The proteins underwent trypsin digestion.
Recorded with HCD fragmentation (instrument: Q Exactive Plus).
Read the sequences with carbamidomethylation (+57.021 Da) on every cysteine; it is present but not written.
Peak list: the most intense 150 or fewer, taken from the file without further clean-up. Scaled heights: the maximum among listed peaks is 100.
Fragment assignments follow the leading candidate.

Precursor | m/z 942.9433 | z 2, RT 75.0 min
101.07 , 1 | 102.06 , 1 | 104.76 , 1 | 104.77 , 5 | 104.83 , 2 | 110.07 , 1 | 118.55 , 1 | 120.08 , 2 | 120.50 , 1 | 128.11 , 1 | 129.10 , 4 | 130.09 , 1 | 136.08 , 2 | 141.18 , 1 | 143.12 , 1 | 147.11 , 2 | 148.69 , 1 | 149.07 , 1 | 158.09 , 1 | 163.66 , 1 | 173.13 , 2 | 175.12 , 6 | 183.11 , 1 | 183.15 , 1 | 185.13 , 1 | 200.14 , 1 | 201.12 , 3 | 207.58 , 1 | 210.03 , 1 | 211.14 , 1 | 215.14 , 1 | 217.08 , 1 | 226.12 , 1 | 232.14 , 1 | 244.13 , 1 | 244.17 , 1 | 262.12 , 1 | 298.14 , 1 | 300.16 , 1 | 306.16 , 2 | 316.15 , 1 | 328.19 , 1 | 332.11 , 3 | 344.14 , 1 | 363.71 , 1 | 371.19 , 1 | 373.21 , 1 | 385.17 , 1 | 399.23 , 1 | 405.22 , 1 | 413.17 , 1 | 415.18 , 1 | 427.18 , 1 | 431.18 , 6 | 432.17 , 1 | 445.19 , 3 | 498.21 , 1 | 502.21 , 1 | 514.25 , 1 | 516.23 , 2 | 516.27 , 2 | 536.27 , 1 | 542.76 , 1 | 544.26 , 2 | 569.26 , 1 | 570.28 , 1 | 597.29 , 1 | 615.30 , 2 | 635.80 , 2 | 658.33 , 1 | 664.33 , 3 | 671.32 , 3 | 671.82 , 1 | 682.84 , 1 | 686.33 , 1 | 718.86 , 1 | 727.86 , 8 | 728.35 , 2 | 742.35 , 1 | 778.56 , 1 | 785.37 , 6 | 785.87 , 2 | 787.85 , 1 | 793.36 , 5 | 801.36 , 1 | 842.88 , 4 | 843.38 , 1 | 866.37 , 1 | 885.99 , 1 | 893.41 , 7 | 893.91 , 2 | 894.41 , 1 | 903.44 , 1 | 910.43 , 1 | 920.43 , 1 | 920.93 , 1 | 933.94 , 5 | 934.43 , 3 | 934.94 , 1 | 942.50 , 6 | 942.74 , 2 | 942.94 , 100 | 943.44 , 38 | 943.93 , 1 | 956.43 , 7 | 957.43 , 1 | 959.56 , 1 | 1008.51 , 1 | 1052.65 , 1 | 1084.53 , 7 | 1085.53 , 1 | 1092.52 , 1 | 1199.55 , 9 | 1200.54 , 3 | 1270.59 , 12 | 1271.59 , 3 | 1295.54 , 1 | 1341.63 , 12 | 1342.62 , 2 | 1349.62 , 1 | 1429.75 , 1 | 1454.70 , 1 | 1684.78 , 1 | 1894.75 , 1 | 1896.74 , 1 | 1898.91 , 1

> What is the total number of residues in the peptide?
Its length is 16 residues.

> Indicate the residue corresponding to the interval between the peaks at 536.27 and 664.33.
With a residue mass of 128.06, glutamine (Q) matches the gap of 128.06.

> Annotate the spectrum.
{"942.94": "parent++", "943.44": "parent++ iso1", "1341.63": "y_11", "1270.59": "y_10", "1199.55": "y_9", "727.86": "y_12++", "956.43": "y_7", "1084.53": "y_8", "893.41": "y_15++", "785.37": "y_13++", "431.18": "b_4", "175.12": "y_1", "933.94": "parent-H2O++", "793.36": "y_6", "842.88": "y_14++", "671.32": "y_11++", "201.12": "b_2", "1271.59": "y_10 iso1", "934.43": "parent-H2O++ iso1", "332.11": "int TDD", "664.33": "y_5", "445.19": "int TDDL", "544.26": "b_5", "516.27": "a_5", "136.08": "Imm-Y", "785.87": "y_13++ iso1", "615.30": "b_6", "635.80": "y_10++", "306.16": "y_2", "893.91": "y_15++ iso1", "173.13": "a_2", "728.35": "y_12++ iso1", "686.33": "b_7", "536.27": "y_4", "957.43": "y_7 iso1", "801.36": "b_8", "1454.70": "y_12", "300.16": "int DLA", "1085.53": "y_8 iso1", "344.14": "int DDL", "1684.78": "y_14", "413.17": "b_4-H2O", "244.13": "int DK", "671.82": "y_11++ iso1", "405.22": "y_3", "1092.52": "b_10", "597.29": "b_6-H2O", "658.33": "a_7", "415.18": "int DDLA", "1349.62": "b_12", "217.08": "int TD", "934.94": "parent-H2O++ iso2", "185.13": "int LA", "316.15": "b_3", "298.14": "b_3-H2O", "542.76": "y_8++", "101.07": "Imm-Q", "718.86": "y_12-H2O++", "371.19": "int DLAA", "102.06": "Imm-E", "158.09": "y_1-NH3", "183.11": "b_2-H2O", "894.41": "y_15++ iso2", "843.38": "y_14++ iso1"}

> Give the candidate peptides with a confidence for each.
VTDDLAADKYEQMVMR
Assignment confidence: 99%

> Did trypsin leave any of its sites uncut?
No cut occurred after K9, so the count is 1.